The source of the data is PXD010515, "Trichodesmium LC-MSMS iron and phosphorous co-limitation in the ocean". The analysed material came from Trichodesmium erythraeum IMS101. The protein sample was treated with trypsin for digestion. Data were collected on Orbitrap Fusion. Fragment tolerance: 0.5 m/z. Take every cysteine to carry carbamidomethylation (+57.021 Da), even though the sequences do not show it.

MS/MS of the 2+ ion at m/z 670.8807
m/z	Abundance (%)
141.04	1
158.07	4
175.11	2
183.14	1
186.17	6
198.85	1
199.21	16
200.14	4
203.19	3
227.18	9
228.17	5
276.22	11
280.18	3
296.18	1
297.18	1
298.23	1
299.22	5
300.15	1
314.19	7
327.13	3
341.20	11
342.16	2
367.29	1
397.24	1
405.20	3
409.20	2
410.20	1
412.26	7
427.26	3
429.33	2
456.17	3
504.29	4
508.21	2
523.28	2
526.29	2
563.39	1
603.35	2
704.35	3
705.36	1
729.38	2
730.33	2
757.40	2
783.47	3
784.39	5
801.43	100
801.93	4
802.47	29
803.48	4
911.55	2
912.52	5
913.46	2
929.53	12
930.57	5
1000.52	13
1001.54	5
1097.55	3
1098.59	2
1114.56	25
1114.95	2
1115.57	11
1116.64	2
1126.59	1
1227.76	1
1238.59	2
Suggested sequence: IINAQPTVVETR
Conf.: 0.99
Elemental formula: C58H101N17O19
Precursor mass error: +0.7 ppm
Matched intensity: 66%
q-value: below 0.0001
Protein match: Amidophosphoribosyltransferase (purF, Q10YB6)
Taxon: Trichodesmium erythraeum
Measured neutral mass: 1339.747 Da
Stretches of unproven order: none
Peak labels:
158.07,y1-NH3+
175.11,y1+
199.21,a2+
227.18,b2+
276.22,y2+
341.20,b3+
405.20,y3+
412.26,b4+
504.29,y4+
603.35,y5+
704.35,y6+
705.36,y6+ iso1
783.47,y7-H2O+
784.39,y7-NH3+
801.43,y7+
912.52,y8-NH3+
913.46,y8-NH3+ iso1
929.53,y8+
930.57,y8+ iso1
1000.52,y9+
1001.54,y9+ iso1
1097.55,y10-NH3+
1098.59,y10-NH3+ iso1
1114.56,y10+